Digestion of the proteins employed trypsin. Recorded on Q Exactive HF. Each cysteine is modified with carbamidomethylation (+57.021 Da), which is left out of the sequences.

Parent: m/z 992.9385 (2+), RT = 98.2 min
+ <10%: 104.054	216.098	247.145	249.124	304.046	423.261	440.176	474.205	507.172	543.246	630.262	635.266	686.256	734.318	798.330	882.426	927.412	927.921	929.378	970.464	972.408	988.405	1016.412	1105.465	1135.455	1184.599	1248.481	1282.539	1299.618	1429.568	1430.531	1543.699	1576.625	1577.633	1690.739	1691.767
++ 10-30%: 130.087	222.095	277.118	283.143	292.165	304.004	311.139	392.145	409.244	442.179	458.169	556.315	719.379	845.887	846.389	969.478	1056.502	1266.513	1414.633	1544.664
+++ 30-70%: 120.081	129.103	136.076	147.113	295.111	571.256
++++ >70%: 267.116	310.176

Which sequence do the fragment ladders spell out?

Precursor m/z = 992.9385, charge = 2+, neutral mass = 1983.862 Da.

From a start of water plus a proton (19.018), the y ions read from the C-terminal end:
y1 147.113: +128.095 = K
y2 310.176: +163.063 = Y
y3 409.244: +99.068 = V
y4 556.315: +147.071 = F
y5 719.379: +163.064 = Y
y6 882.426: +163.047 = Y
y7 969.478: +87.052 = S
y8 1056.502: +87.024 = S
y9 1184.599: +128.097 = K
y10 1299.618: +115.019 = D
y11 1414.633: +115.015 = D
y13 1690.739: +276.106 = a gap, perhaps E + F
Whole peptide (MH+) minus the last y ion: 294.13 = a gap consistent with F + F

b ladder as read from the N-terminus, with a proton (1.007) as the base:
b2 295.111: +294.104 = a gap, perhaps F + M(+15.99), or M + Y
b3 442.179: +147.068 = F
b5 686.256: +244.077 = a gap, perhaps D + E, or M(+15.99) + P
b7 929.378: +243.122 = a gap, perhaps D + K, or R + S
b8 1016.412: +87.034 = S
b10 1266.513: +250.101 = a gap, perhaps S + Y
b11 1429.568: +163.055 = Y
b12 1576.625: +147.057 = F
Step from the last b ion to MH+ less water: 390.23 = a gap of unknown composition

Between the cleavages of b 442.179 and y 1414.633, by the precursor mass: 129.06 = E

Combined: [294.104 Da]FEDDKSSYYFVYK. These steps give only the mass of each gap.

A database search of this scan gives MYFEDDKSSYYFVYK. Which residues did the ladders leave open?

The gap of 294.104 is MY, calculated 294.104.
The peptide's calculated mass is 1983.860 Da.

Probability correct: 99%
Marked peaks:
* 267.116 = a2
* 310.176 = y2
* 136.076 = imm. Y
* 295.111 = b2
* 120.081 = imm. F
* 129.103 = y1-H2O
* 147.113 = y1
* 1056.502 = y8
* 277.118 = int. FE
* 130.087 = y1-NH3
* 409.244 = y3
* 556.315 = y4
* 442.179 = b3
* 283.143 = int. YF-CO
* 719.379 = y5
* 392.145 = int. FED
* 311.139 = int. YF
* 846.389 = y13^2 iso1
* 1414.633 = y11
* 292.165 = y2-H2O
* 969.478 = y7
* 1266.513 = b10
* 845.887 = y13^2
* 507.172 = int. FEDD
* 1543.699 = y12
* 1184.599 = y9
* 249.124 = int. FE-CO
* 1429.568 = b11
* 1299.618 = y10
* 104.054 = imm. M
* 247.145 = int. FV
* 927.921 = y14^2 iso1
* 686.256 = b5
* 929.378 = b7
* 1690.739 = y13
* 1016.412 = b8
* 1577.633 = b12 iso1
* 1248.481 = b10-H2O
* 927.412 = y14^2
* 474.205 = int. YYF
* 988.405 = a8
* 1576.625 = b12
* 882.426 = y6